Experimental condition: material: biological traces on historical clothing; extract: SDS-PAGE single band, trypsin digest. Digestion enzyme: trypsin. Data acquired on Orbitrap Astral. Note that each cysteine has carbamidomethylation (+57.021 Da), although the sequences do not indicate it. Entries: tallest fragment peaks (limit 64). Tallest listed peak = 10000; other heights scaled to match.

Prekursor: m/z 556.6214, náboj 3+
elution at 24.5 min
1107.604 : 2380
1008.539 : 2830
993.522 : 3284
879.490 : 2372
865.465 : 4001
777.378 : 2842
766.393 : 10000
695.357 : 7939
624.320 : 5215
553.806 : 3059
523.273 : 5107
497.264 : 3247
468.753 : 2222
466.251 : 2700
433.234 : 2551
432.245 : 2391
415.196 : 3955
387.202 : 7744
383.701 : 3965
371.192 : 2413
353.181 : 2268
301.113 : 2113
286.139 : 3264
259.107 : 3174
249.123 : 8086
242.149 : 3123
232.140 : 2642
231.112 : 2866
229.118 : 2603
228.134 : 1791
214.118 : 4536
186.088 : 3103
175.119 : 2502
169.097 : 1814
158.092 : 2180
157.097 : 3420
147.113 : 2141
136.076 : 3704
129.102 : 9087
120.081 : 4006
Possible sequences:
  EFGVELGAVAATGPHGR (very strong)
Explained intensity: 71% | Bonds covered: 11 of 16 | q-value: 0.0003 | Residues whose order the peaks leave open: E1-E5, P14-H15
Peak labels: 766.393 -> y8, 129.102 -> internal GV-CO, 249.123 -> a2, 695.357 -> y7, 624.320 -> y6, 523.273 -> y5, 120.081 -> immonium F, 865.465 -> y9, 383.701 -> y8(2+), 415.196 -> b4-H2O, 157.097 -> internal GV, 993.522 -> y11, 286.139 -> internal GVE, 497.264 -> y11(2+), 259.107 -> b2-H2O, 242.149 -> internal LGA, 553.806 -> y12(2+), 466.251 -> y4, 232.140 -> y2, 229.118 -> internal VE, 433.234 -> y9(2+), 175.119 -> y1, 371.192 -> internal ELGA, 468.753 -> y10(2+), 158.092 -> y1-NH3, 228.134 -> internal GAV